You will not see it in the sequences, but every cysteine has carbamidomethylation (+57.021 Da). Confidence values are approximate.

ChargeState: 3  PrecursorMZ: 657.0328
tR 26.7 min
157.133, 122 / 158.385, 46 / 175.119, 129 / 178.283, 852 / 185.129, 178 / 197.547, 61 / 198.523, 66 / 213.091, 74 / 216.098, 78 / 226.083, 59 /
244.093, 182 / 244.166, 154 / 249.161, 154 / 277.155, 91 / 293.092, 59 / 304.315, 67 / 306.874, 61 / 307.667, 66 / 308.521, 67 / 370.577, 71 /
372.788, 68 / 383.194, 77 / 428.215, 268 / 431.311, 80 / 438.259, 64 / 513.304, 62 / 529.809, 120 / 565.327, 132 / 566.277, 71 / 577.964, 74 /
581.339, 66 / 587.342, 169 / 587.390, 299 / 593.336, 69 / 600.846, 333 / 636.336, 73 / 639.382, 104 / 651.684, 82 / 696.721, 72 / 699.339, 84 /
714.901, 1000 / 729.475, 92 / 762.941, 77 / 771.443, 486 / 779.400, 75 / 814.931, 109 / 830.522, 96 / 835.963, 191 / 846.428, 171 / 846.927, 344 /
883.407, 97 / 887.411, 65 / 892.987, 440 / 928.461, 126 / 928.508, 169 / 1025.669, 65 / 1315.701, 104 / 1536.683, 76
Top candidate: LANEILDAANNTGAAVKKR
P(correct): 99%
Modified residues: none; Chemical formula: C83H145N27O28; Calculated monoisotopic mass: 1968.0752 Da; Error: +0.7 ppm; Share of listed intensity explained: 48%; Bonds covered: 13 of 18; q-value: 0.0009; Measured neutral mass: 1968.077 Da
Interpreted peaks:
mz,ion
157.133,a2
175.119,y1
185.129,b2
216.098,internal-NT
226.083,internal-NE-18
244.093,internal-NE
428.215,b4
431.311,y3
529.809,y10^2
565.327,y11^2
600.846,y12^2
714.901,y14^2
729.475,y7
771.443,y15^2
830.522,y8
835.963,y16^2
892.987,y17^2
928.508,y18^2
1315.701,y13

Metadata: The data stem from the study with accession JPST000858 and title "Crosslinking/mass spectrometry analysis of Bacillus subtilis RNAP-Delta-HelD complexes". Crosslinking mass spectrometry was used to probe how binding of the delta subunit and HelD reshapes Bacillus subtilis RNA polymerase. RNAP purified from a helD/rpoE deletion strain was assembled alone, with delta, with HelD, or with both. Each complex was crosslinked with sulfo-SDA and analysed unfractionated and as size-exclusion fractions enriched for crosslinked peptides. Sample details: organism: Bacillus subtilis; material: purified RNA polymerase complex; genotype: RNAP from helD and rpoE (delta) deletion strain; treatment: delta added; extract: SEC-enriched crosslinked peptides; fraction: SEC fraction 8. The protein sample was treated with trypsin for digestion. MS/MS acquired on Orbitrap Fusion Lumos.